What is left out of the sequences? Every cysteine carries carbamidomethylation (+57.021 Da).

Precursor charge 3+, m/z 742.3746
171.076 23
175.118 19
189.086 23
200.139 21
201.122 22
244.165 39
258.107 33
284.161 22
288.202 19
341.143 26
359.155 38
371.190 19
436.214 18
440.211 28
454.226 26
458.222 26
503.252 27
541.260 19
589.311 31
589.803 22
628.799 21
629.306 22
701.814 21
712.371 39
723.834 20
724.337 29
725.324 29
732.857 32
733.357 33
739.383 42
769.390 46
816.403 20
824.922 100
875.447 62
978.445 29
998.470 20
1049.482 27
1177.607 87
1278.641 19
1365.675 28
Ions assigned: 503.252: y4 | 739.383: y6 +HV | 1177.607: y10 | 589.311: y10^2 | 1278.641: y11 +T | 1365.675: y12 +S | 824.922: y15^2 +PSV | 875.447: y16^2 +T | 189.086: b2 +TS | 816.403: y15-17^2 | 171.076: b2-18 | 258.107: b3-18 | 359.155: b4-18 | 458.222: b5-18 | 201.122: int TV | 284.161: int PSV | 371.190: int PSVS
Plausible peptides:
#1 TSSTVTPSVSTPNNIHVNNQK | 90%
Modified residues: none; Chemical formula: C92H153N29O35; Calculated monoisotopic mass: 2224.1084 Da; Precursor error: -2.9 ppm; Source protein: Zinc finger protein-like 1 homolog (100115469, A0A7M7G1P3); Protein positions: 173-193; Taxon: Nasonia vitripennis; Order taken from the database: T1-S2, S3-V5, P7-V9, P12-I15, H16-V17, N18-K21

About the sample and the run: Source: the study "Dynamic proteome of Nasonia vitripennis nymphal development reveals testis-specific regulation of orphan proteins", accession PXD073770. The biological material was derived from Nasonia vitripennis. The digestion used trypsin. Note that the instrument was Q Exactive HF.